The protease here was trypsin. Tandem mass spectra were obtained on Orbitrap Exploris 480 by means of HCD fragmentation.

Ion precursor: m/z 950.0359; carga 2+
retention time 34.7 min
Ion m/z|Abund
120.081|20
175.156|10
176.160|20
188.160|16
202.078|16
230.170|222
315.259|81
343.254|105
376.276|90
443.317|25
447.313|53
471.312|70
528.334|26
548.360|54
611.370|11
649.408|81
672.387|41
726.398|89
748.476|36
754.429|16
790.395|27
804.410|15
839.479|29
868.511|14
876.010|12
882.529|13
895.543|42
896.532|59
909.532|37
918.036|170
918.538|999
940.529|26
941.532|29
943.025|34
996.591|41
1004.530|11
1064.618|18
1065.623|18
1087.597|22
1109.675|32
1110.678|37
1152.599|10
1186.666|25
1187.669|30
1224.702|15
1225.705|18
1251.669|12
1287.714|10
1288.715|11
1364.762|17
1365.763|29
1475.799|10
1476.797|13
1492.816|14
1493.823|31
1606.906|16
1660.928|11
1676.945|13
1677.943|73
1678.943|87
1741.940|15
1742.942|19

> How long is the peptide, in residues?
It contains 13 residues.

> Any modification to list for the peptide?
Yes. Modification entry: a TMT 6/10/11-plex tag on the N-terminus, oxidation on M4 and a TMT 6/10/11-plex tag on K13.

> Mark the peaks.
y1	376.276
y2	447.313
y3	548.360
y4	649.408
y5	748.476
y6	895.543
y7	996.591
y8	1109.675
y9	1224.702
b1	343.254
b2	471.312
b3	528.334
b5	790.395
b7	1004.530
y11-CH4SO	1364.762
y12-CH4SO	1492.816
b4-CH4SO	611.370
b5-CH4SO	726.398
b6-CH4SO	839.479
b7-CH4SO	940.529
b8-CH4SO	1087.597
b9-CH4SO	1186.666
b10-CH4SO	1287.714
a1	315.259
a2	443.317
parent-CH4SO^2+	918.036
immonium F	120.081
tag ion	230.170
b7-CH4SO iso1	941.532
y8 iso1	1110.678
b9-CH4SO iso1	1187.669
y9 iso1	1225.705
b10-CH4SO iso1	1288.715

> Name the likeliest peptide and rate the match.
[+229.1629]-IQGM[+15.9949]DITFVTTAK[+229.1629]
Match confidence: 0.99

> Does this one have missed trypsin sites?
None.

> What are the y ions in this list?
y1, y2, y3, y4, y5, y6, y7, y8 and y9.